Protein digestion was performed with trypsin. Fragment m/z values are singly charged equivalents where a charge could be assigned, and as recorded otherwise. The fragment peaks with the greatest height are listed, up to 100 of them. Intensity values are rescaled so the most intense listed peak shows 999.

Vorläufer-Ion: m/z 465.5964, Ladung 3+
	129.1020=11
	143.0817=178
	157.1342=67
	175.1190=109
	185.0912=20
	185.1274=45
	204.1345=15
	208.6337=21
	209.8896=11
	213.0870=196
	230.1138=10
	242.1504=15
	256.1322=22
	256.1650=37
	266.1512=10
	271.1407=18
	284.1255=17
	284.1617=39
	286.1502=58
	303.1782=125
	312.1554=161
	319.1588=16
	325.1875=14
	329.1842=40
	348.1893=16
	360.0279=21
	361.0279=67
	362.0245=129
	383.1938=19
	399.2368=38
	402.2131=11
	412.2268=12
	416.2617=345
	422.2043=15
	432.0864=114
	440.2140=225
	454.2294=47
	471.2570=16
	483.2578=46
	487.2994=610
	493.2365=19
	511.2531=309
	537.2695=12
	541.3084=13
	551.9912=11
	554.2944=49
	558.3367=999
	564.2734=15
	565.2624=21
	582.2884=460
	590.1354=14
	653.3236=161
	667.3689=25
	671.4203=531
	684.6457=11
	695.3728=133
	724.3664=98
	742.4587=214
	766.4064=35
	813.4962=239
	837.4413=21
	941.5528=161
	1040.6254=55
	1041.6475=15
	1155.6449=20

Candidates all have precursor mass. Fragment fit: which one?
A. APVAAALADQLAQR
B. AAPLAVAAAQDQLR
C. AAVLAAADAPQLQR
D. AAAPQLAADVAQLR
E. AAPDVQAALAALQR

Answer: E, AAPDVQAALAALQR. Number of matched b and y ions: 3 for A, 6 for B, 6 for C, 5 for D and 18 for E.

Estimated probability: 0.99
Matched peaks:
mz,ion
143.0817,b2
157.1342,internal AL-CO
175.1190,y1
185.0912,internal PD-CO
185.1274,internal AL
208.6337,y3^2+
213.0870,internal PD
242.1504,internal LQ
256.1650,internal AAL
271.1407,internal QAA
284.1255,internal APD
286.1502,y2-NH3
303.1782,y2
312.1554,internal PDV
383.1938,internal APDV
399.2368,y3-NH3
416.2617,y3
440.2140,internal PDVQ
454.2294,b5
487.2994,y4
511.2531,internal PDVQA
541.3084,y5-NH3
554.2944,a6
558.3367,y5
564.2734,b6-H2O
565.2624,b6-NH3
582.2884,b6
653.3236,b7
671.4203,y6
724.3664,b8
742.4587,y7
813.4962,y8
837.4413,b9
941.5528,y9
1040.6254,y10
1155.6449,y11